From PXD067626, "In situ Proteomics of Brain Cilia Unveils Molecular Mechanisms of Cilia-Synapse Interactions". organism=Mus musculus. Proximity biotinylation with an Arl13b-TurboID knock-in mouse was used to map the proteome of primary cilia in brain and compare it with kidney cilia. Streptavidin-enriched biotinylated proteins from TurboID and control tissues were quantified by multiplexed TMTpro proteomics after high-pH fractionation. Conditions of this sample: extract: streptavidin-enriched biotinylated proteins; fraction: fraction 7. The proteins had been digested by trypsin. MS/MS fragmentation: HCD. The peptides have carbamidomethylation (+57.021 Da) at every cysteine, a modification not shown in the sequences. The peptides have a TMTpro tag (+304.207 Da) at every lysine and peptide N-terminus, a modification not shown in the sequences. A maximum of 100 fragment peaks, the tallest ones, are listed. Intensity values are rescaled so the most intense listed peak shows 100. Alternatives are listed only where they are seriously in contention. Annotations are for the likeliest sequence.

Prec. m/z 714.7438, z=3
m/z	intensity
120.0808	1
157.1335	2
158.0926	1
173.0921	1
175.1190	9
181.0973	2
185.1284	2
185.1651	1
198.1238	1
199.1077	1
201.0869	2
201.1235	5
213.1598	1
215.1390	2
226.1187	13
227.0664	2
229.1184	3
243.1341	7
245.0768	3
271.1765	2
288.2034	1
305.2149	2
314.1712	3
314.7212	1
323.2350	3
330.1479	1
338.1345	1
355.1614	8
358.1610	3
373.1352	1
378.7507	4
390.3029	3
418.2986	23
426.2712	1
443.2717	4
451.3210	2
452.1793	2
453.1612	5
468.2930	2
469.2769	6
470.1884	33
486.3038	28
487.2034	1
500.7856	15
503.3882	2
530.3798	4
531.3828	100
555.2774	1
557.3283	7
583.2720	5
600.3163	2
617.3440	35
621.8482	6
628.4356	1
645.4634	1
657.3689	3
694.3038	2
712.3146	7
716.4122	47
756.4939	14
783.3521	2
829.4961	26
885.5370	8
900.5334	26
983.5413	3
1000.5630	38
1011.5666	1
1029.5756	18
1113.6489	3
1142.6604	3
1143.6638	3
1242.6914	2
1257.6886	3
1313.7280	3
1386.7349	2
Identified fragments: 157.1335 int AL-CO, 158.0926 y1-NH3, 173.0921 int EA-CO, 175.1190 y1, 181.0973 int PT-H2O, 185.1284 int AL, 185.1651 int LV-CO, 198.1238 int PQ-CO, 199.1077 int PT, 201.0869 int EA, 201.1235 int DL-CO, 213.1598 int LV, 215.1390 int TL, 226.1187 int PQ, 227.0664 int ED-H2O, 229.1184 int DL, 243.1341 int LE, 245.0768 int ED, 271.1765 y2-NH3, 288.2034 y2, 305.2149 whole tag, 314.1712 int LEA, 330.1479 int MPT, 355.1614 int PQE, 358.1610 int EDL, 373.1352 int QED, 390.3029 a1, 418.2986 b1, 468.2930 y4-H2O, 469.2769 y4-NH3, 470.1884 int PQED, 486.3038 y4, 487.2034 int EDLE, 503.3882 a2, 531.3828 b2, 583.2720 int PQEDL, 600.3163 y5-NH3, 617.3440 y5, 628.4356 b3, 712.3146 int PQEDLE, 716.4122 y6, 756.4939 b4, 829.4961 y7, 885.5370 b5, 900.5334 y8, 983.5413 b6-NH3, 1000.5630 b6, 1011.5666 y9-H2O, 1029.5756 y9, 1113.6489 b7, 1142.6604 y10, 1143.6638 y10 isotope, 1242.6914 b8, 1257.6886 y11, 1313.7280 b9, 1386.7349 y12
First choice: LLPQEDLEALVMPTLR (confidence 99%)
Formula: C90[13C]7H165N21[15N]2O28S
Calculated mass: 2141.2091 Da
Precursor mass error: +0.2 ppm
Source protein: Serine/threonine-protein phosphatase 2A 65 kDa regulatory subunit A alpha isoform (Ppp2r1a, Q76MZ3)
Termini: one end was not made by the enzyme